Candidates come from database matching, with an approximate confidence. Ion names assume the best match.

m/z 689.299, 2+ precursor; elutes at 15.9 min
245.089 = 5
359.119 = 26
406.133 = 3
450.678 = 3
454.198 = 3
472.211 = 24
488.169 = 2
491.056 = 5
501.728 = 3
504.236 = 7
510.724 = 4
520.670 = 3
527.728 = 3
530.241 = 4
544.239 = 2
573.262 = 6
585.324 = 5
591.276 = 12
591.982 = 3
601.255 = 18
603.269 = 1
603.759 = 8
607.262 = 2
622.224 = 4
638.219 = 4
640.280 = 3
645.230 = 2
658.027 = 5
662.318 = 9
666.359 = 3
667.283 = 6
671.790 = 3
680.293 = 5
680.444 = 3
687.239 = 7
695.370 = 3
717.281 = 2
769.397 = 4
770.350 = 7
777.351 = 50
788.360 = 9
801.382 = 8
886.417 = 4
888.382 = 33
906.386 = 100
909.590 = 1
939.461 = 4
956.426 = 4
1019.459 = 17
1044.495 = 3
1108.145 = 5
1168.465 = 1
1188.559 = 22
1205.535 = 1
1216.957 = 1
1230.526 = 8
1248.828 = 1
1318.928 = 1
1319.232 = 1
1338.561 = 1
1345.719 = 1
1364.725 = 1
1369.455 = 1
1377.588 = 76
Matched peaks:
mz,ion
906.386,y8
1377.588,prec
777.351,y7
888.382,y8-H2O
472.211,b4
601.255,b5
1019.459,y9
591.276,y5
662.318,y6
1230.526,b11
504.236,y4
573.262,y5-H2O
680.293,prec-H2O²⁺
454.198,b4-H2O
501.728,y9-NH3²⁺
607.262,b11-NH3²⁺
544.239,int WIED
603.269,y10²⁺
1205.535,y10
Likeliest peptide: DGWIEDASERAE (prob. 99%)
Modified residues: none
Formula: C57H84N16O24
Theoretical neutral mass: 1376.5844 Da
Matched intensity: 65%
Bonds covered: 8 of 11
From protein: Cell division cycle 5-like protein (cdc-5l, G5EFC4)
Position in protein: 493-504
Organism: Caenorhabditis elegans
Precursor neutral mass: 1376.583 Da
Residues whose order the peaks leave open: D1-G2, E9-A11

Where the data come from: Organism(s): Caenorhabditis elegans. Protein cleavage by Glu-C.